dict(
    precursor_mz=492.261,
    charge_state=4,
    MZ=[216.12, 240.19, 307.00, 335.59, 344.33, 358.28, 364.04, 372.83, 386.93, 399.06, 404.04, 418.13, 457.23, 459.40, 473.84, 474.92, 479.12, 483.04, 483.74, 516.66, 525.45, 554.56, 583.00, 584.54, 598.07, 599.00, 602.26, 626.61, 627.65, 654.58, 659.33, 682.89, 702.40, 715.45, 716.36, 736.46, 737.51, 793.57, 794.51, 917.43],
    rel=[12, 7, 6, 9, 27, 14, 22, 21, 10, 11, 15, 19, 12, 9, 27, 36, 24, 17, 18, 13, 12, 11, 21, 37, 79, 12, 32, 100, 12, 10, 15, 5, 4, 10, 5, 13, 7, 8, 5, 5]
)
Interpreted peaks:
* 793.57 = y6
* 525.45 = y8^2
* 583.00 = y9^2
* 626.61 = y10^2
* 418.13 = y10^3
* 682.89 = y11^2
* 584.54 = y14^3
* 216.12 = b2
* 344.33 = b3
* 602.26 = b5
* 715.45 = b6
* 358.28 = b6^2
* 917.43 = b8
* 459.40 = b8^2
* 716.36 = b6+i
* 794.51 = y6+i
Interpretation: SQKEEISDQKPIEH(cam)IK (15%) / SQKEEISDQK(cam)PIEHIK (10%) / SQKEEISDQKPIE(cam)HIK (10%)
Measured neutral mass: 1965.015 Da

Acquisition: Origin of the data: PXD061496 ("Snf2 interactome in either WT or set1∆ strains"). organism=Saccharomyces cerevisiae. Sample details: material: Snf2-GFP affinity purification; extract: GFP nanobody pull-down, in-gel trypsin digest. Digestion protease: trypsin. MS instrument: Orbitrap Fusion. Low-resolution MS/MS; allow 0.5 m/z on fragment masses.